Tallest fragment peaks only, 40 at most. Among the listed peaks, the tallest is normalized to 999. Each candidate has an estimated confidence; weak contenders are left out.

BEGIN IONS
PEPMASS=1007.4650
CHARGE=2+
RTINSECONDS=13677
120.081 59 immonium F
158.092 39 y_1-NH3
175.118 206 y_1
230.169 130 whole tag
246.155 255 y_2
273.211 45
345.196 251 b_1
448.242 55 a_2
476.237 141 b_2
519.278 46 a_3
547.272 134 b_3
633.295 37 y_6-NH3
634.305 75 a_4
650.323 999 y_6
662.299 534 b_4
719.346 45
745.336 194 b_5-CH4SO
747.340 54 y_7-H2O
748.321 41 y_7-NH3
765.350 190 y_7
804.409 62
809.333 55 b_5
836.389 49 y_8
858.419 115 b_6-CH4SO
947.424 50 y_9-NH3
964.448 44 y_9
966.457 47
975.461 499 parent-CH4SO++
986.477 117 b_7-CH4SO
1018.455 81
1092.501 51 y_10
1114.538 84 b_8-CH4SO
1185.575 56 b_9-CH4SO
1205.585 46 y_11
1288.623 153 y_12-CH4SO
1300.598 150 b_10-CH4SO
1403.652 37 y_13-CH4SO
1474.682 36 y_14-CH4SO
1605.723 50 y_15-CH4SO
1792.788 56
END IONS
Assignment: (+229.16)-DMADM(+15.99)IQQAN(+0.98)GAFEAR
Conf.: 99%
Formula: C80[13C]4H133N22[15N]O30S2 | Calculated mass: 2012.9135 Da | Error: +1.0 ppm | Protein's organism: Chlamydomonas reinhardtii | Neutral mass: 2012.915 Da

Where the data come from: Biological source: Chlamydomonas reinhardtii. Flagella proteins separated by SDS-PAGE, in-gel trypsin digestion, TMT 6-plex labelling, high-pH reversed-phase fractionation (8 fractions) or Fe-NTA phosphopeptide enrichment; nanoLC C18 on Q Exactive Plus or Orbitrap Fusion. Recorded for this sample: method: TMT 6-plex, Q Exactive Plus. The protease used was trypsin. Fragmentation method: HCD.